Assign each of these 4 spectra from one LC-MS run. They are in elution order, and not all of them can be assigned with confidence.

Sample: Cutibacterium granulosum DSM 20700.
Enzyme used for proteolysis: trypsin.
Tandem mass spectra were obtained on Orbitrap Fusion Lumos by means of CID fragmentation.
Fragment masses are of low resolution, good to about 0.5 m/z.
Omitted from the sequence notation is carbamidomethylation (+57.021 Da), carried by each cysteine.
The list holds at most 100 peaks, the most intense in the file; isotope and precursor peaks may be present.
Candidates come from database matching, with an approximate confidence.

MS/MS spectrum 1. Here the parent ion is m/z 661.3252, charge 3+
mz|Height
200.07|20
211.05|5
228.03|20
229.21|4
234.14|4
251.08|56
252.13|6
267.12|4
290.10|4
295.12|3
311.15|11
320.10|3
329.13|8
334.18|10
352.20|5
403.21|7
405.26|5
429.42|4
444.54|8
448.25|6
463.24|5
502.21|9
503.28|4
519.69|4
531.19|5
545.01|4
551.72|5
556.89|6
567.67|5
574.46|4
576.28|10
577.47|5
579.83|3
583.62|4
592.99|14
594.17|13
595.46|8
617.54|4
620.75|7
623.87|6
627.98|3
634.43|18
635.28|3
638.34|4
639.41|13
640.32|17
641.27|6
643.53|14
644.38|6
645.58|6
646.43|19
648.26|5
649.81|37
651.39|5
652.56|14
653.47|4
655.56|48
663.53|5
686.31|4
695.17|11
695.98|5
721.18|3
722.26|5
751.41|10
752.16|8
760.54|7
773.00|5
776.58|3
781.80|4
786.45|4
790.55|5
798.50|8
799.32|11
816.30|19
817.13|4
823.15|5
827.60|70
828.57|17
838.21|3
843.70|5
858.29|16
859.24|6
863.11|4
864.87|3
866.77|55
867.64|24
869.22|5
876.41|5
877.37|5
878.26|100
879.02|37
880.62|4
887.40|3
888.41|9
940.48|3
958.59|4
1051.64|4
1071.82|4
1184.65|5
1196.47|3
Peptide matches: no peptide assigned
Neutral mass: 1980.954 Da

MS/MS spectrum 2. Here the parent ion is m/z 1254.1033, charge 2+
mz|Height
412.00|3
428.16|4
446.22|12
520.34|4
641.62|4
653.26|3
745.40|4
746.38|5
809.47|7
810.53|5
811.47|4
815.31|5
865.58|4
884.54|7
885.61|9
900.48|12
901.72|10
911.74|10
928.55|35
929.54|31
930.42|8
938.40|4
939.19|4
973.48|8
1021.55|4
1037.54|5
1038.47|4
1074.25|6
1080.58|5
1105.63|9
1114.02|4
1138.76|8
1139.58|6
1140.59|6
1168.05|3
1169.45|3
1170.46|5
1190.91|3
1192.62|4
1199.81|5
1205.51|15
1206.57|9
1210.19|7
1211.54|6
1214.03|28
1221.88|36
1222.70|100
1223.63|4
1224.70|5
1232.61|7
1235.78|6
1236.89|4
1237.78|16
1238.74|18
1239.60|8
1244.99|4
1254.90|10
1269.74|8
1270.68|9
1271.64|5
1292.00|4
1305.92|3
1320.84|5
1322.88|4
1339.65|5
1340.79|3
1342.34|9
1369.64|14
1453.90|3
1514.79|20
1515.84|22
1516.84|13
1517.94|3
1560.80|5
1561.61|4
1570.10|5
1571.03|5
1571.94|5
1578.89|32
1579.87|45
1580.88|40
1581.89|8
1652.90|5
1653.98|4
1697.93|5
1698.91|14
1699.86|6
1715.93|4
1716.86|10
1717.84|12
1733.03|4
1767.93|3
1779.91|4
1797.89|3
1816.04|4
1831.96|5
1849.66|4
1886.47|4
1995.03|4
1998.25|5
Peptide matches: not identified
Neutral mass: 2506.192 Da

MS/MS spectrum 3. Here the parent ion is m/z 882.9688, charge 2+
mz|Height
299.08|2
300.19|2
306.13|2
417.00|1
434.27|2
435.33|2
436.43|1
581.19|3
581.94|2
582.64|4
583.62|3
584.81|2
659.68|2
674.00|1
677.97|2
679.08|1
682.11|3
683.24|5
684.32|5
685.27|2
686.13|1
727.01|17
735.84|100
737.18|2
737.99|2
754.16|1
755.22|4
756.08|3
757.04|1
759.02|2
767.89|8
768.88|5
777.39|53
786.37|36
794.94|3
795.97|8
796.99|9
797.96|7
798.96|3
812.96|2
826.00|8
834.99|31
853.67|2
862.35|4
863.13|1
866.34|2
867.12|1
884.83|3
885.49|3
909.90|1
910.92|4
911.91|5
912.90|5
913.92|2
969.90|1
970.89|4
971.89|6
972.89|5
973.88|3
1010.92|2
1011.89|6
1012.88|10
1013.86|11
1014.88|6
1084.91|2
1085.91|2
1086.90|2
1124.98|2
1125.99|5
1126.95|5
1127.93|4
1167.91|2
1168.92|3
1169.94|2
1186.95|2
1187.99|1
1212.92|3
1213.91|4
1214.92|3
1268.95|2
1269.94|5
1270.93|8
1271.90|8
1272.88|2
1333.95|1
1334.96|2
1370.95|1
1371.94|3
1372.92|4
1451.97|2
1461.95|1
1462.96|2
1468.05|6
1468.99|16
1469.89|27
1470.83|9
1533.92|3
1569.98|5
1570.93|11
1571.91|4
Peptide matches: no confident match
Neutral mass: 1763.923 Da

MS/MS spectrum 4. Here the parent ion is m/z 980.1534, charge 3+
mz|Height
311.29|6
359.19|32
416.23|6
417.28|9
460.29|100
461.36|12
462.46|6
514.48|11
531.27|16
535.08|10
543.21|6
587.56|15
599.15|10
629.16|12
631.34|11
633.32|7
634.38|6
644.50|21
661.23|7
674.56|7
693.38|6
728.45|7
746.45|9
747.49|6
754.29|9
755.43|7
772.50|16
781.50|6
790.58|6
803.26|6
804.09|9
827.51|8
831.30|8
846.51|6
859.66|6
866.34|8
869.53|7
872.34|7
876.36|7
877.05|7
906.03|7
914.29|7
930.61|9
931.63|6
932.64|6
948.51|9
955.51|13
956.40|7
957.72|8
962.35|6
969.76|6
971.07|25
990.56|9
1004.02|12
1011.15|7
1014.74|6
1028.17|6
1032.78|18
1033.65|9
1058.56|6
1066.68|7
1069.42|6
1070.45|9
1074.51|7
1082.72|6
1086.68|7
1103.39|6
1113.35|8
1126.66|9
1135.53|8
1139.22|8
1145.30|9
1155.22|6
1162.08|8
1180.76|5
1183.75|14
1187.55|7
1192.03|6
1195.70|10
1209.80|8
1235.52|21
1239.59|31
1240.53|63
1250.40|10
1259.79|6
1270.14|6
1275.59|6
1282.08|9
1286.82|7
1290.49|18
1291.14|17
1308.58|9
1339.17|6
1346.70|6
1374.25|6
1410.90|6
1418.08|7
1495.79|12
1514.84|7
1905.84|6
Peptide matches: no reliable match
Neutral mass: 2937.438 Da